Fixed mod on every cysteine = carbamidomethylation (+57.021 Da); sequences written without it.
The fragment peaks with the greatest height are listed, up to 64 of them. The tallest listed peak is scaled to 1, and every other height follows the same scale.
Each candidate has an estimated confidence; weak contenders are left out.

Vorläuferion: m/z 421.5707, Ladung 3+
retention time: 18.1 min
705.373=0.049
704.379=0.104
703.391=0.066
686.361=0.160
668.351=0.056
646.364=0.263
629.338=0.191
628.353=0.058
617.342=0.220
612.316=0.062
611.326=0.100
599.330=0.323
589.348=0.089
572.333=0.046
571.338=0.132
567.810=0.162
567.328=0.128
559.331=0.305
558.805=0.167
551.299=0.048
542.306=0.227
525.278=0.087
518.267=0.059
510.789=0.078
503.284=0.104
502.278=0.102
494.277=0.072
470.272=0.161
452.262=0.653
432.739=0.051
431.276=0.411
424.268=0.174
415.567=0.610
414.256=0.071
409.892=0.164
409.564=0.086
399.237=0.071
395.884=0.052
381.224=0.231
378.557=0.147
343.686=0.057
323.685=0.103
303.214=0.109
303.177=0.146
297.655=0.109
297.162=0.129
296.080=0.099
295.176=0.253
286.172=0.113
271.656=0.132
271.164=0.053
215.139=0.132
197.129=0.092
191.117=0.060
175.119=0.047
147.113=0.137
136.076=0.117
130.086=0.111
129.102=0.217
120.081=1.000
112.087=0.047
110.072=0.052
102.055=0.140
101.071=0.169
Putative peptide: ELRAFSQQRK
Probability: 99%
Close rivals: nothing close
Mods: none
Elemental formula: C54H91N19O16
Theoretical neutral mass: 1261.6891 Da
Explained intensity: 72%
Bonds covered: 9 of 9
Protein's organism: Homo sapiens
Precursor neutral mass: 1261.690 Da
Residues whose order the peaks leave open: none
Assigned peaks:
101.07 → imm Q
102.06 → a1
112.09 → imm R-NH3
120.08 → imm F
129.10 → y1-H2O
130.09 → y1-NH3
147.11 → y1
191.12 → b3-H2O 2+
215.14 → a2
271.66 → y4-NH3 2+
303.21 → y2
323.69 → y5 2+
343.69 → b6-H2O 2+
378.56 → y9 3+
381.22 → b3-H2O
399.24 → b3
415.57 → precursor-H2O 3+
431.28 → y3
432.74 → y7 2+
452.26 → b4-H2O
470.27 → b4
502.28 → y8-NH3 2+
510.79 → y8 2+
542.31 → y4-NH3
558.81 → b9 2+
559.33 → y4
567.33 → y9 2+
589.35 → a5
599.33 → b5-H2O
617.34 → b5
628.35 → y5-H2O
629.34 → y5-NH3
646.36 → y5
686.36 → b6-H2O
704.38 → b6

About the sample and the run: The sample derives from Homo sapiens. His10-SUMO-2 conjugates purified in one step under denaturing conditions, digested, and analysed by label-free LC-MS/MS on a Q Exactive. Sample details: strain: U2OS; treatment: hydroxyurea; time: 2 h; extract: His10-SUMO-2 conjugate purification (denaturing). The peptides come from proteins digested with trypsin. Which fragmentation method? HCD.